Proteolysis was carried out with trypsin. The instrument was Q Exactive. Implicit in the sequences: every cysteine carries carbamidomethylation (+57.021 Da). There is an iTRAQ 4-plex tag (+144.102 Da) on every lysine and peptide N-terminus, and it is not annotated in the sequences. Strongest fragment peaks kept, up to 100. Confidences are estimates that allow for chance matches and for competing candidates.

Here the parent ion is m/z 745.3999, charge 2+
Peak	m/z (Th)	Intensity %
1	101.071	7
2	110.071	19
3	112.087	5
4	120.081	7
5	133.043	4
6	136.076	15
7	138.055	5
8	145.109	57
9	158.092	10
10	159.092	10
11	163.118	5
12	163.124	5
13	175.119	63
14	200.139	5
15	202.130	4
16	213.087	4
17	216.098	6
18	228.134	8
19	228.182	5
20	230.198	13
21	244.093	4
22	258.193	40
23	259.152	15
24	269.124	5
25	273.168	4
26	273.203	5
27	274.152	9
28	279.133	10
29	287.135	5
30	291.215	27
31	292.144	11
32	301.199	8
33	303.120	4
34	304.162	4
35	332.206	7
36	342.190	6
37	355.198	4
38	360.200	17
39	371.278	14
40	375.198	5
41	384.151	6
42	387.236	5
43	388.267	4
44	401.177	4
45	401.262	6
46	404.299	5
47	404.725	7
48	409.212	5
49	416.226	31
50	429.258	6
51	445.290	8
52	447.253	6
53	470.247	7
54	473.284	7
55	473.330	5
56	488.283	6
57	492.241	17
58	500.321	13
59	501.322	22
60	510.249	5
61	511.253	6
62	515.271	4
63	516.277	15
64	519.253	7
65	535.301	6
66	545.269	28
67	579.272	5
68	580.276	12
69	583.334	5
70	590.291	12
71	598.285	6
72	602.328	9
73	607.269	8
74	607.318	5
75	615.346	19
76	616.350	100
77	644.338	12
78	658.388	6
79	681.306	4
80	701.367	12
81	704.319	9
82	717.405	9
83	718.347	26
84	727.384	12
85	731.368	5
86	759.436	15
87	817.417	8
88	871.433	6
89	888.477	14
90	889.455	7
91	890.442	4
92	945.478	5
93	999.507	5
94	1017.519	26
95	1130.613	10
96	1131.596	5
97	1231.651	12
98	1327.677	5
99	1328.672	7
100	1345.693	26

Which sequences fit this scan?
NTIEETGILAER [confident, 99%]

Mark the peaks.
- 175.12: y1
- 145.11: whole tag
- 1017.52: y9
- 360.20: b2
- 259.15: b1
- 759.44: y7
- 888.48: y8
- 1231.65: y11
- 1130.61: y10
- 158.09: y1-NH3
- 602.33: b4
- 445.29: a3
- 473.28: b3
- 332.21: a2
- 342.19: b2-H2O
- 658.39: y6
- 488.28: y4
- 871.43: b7-H2O
- 999.51: y9-H2O
- 112.09: R-NH3 immonium
- 375.20: y3
- 731.37: b5
- 607.32: y11-H2O²⁺
- 287.14: y2-NH3
- 304.16: y2

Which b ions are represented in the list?
b1, b2, b3, b4 and b5.

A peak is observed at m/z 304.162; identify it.
m/z 304.162, ion y2, the last 2 residues (ER), charge 1+.